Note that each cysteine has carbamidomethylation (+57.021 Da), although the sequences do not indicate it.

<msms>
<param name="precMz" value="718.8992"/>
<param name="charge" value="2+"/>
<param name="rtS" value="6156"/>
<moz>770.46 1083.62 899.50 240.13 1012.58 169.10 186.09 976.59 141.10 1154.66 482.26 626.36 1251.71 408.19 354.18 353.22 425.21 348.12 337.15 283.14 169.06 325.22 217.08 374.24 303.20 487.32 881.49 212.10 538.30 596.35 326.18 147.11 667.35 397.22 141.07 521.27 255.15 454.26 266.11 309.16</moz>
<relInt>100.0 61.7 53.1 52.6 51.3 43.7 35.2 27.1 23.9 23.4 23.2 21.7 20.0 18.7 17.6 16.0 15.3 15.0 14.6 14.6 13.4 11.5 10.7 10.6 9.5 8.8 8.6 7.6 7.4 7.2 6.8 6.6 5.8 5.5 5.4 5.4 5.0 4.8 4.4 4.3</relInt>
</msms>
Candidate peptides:
1) ANPAALEPWLAGVK, probability 50%
2) ANPAAIEPWLAGVK, probability 50%
The sequence fits with Ile and with Leu.
Fragment matches, taking the likeliest candidate:
147.11,y1
303.20,y3
374.24,y4
487.32,y5
770.46,y7
899.50,y8
1012.58,y9
1083.62,y10
1154.66,y11
1251.71,y12
626.36,y12^2+
186.09,b2
283.14,b3
354.18,b4
425.21,b5
538.30,b6
881.49,y8-H2O
169.06,b2-NH3
266.11,b3-NH3
337.15,b4-NH3
408.19,b5-NH3
521.27,b6-NH3
255.15,a3
326.18,a4
397.22,a5
141.10,int. PA-CO
169.10,int. PA
212.10,int. NP
240.13,int. PAA
353.22,int. PAAL
482.26,int. PAALE

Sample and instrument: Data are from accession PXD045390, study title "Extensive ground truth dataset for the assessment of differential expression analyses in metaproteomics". Proteins were cut into peptides with trypsin. MS2 spectra: HCD, acquired on Orbitrap Exploris 480.